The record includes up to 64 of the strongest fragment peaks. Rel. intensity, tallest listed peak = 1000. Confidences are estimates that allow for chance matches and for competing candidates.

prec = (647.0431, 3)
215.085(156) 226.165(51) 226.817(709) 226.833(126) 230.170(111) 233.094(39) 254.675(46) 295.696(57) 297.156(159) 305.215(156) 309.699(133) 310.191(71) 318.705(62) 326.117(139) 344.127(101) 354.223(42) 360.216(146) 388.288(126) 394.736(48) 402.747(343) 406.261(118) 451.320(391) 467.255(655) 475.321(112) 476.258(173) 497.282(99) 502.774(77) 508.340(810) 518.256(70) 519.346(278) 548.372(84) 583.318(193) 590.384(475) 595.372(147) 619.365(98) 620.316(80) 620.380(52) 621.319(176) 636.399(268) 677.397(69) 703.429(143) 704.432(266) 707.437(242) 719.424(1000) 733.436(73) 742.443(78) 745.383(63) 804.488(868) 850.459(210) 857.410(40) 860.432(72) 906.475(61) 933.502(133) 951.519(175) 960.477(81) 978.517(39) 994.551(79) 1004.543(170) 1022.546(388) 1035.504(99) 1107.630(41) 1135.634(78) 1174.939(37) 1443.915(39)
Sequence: [TMTpro]-TLAEMTAIPAQGK[TMTpro]
Probability: 99%
Calculated mass: 1938.1105 Da | Precursor error: -1.6 ppm | Intensity explained: 59% | Source protein: Uncharacterized protein (Bd3241, Q6MIC3) | Location: 94-106 | Observed mass: 1938.107 Da | Order not fixed by the main ion series: none
Explained peaks:
b4 719.424
y5 804.488
y2 508.340
b3 590.384
y1 451.320
b7 1022.546
y5²⁺ 402.747
b2 519.346
y3 636.399
y4 707.437
b5 850.459
b6 951.519
b7-H2O 1004.543
int. PAQ 297.156
intact tag 305.215
int. MT-H2O 215.085
b6-H2O 933.502
b1 406.261
y3-NH3 619.365
a7 994.551
b8 1135.634
y3-NH3²⁺ 310.191
y3²⁺ 318.705
y1²⁺ 226.165
y2²⁺ 254.675
y4²⁺ 354.223
int. MT 233.094

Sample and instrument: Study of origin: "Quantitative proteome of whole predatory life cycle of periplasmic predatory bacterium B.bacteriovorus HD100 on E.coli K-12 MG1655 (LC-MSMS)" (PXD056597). Organism of origin: Bdellovibrio bacteriovorus HD100. Sample conditions: strain: HD100 and K-12 MG1655; material: cell pellet; genotype: wild type; medium: Ca/HEPES buffer. The digestion used trypsin. Spectra from Orbitrap Fusion Lumos.